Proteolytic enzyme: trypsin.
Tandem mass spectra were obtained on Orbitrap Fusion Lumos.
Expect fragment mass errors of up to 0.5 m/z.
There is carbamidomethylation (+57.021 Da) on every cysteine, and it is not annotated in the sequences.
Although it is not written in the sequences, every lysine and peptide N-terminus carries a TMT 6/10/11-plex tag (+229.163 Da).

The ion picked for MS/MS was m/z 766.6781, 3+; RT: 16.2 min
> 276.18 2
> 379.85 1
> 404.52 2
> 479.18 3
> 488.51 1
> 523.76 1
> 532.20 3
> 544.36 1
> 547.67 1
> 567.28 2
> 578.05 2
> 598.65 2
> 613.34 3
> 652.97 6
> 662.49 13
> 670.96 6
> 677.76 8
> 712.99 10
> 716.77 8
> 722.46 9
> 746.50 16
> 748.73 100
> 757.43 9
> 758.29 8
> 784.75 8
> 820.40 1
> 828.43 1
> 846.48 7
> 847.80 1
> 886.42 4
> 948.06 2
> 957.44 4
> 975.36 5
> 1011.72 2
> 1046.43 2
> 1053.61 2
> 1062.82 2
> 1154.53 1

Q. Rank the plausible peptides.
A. DAQDVQAS(+79.97)QAEADQQQTR
P(correct): 99%
Other possibilities: none close

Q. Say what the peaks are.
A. 276.18 = y2, 532.20 = y4, 578.05 = b9-H3PO4++, 613.34 = b10-H3PO4++, 662.49 = b10++ or y11-H2O++, 677.76 = b11-H3PO4++, 757.43 = y6-H2O, 846.48 = y7, 886.42 = b6, 975.36 = y8, 1046.43 = y9, 1154.53 = b9-H3PO4

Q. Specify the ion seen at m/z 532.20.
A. The ion observed at m/z 532.20 is y4. It represents the last 4 residues (QQTR), charge 1+.

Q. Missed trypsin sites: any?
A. Zero.

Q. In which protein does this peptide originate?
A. Ribosome-binding protein 1 (RRBP1, Q9P2E9), residues 971 to 988.

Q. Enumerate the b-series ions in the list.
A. b6.